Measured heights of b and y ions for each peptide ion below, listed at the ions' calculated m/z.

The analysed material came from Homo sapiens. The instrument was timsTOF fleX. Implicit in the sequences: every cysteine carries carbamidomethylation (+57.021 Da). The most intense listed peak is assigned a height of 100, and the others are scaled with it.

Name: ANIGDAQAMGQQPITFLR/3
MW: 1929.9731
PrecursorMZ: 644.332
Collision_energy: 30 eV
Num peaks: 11
670.315 61 b7
746.456 33 y6
872.393 11 b9
873.454 36 y16++
874.515 28 y7
929.415 100 b10
1002.573 31 y8
1057.473 41 b11
1059.595 28 y9
1185.532 22 b12
1190.635 29 y10

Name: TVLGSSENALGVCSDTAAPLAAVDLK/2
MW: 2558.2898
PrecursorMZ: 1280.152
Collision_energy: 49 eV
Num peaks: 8
826.503 49 y8
859.416 20 b9
897.540 20 y9
972.500 100 b10
1069.625 61 y11
1128.589 20 b12
1271.684 55 y13
1587.805 49 y16

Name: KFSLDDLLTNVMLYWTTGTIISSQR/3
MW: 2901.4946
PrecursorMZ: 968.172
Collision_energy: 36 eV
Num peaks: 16
804.457 10 y7
827.431 39 b14++
828.924 49 y14++
861.479 26 y8
920.471 61 b15++
932.509 28 b8
935.480 32 y16++
962.527 96 y9
970.995 100 b16++
1021.519 64 b17++
1033.556 10 b9
1042.546 26 y18++
1050.030 61 b18++
1063.574 87 y10
1100.553 53 b19++
1249.654 57 y11

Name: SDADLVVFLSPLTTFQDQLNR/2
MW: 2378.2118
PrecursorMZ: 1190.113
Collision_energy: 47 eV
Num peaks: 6
847.420 33 b8
920.458 25 y7
960.504 100 b9
1021.506 34 y8
1047.536 74 b10
1122.554 13 y9